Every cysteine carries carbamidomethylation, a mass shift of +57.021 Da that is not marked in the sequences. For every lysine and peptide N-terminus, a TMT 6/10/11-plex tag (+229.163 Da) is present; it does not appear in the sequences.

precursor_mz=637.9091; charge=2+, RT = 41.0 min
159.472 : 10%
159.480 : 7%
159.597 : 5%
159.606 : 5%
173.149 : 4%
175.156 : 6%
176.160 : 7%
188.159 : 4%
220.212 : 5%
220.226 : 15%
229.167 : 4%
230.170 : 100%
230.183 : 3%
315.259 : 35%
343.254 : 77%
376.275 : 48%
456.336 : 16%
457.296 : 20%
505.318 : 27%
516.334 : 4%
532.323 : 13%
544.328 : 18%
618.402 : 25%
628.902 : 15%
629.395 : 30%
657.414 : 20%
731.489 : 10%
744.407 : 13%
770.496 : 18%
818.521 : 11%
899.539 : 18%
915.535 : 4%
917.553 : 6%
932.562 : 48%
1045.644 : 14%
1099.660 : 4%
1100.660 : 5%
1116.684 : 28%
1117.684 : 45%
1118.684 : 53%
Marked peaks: 230.170 = whole tag; 315.259 = a1; 343.254 = b1; 376.275 = y1; 457.296 = b2; 505.318 = y2; 516.334 = a3; 544.328 = b3; 618.402 = y3; 628.902 = parent-H2O 2+; 629.395 = parent-NH3 2+; 657.414 = b4; 731.489 = y4; 770.496 = b5; 818.521 = y5; 899.539 = b6; 915.535 = y6-NH3; 932.562 = y6
Top hit: INSLLEK (very high, 99%)
Calculated mass: 1273.8011 Da; Mass error: +2.0 ppm; Bonds covered: 6 of 6; From protein: Chaperone protein HtpG (htpG, A0ABX6NKX9); Organism: Oceanidesulfovibrio marinus; Precursor neutral mass: 1273.804 Da

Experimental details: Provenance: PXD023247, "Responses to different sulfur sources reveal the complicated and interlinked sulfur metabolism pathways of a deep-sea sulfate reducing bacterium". Taxon: Oceanidesulfovibrio marinus. Proteins were proteolysed with trypsin. Fragmentation: HCD; instrument: Q Exactive Plus.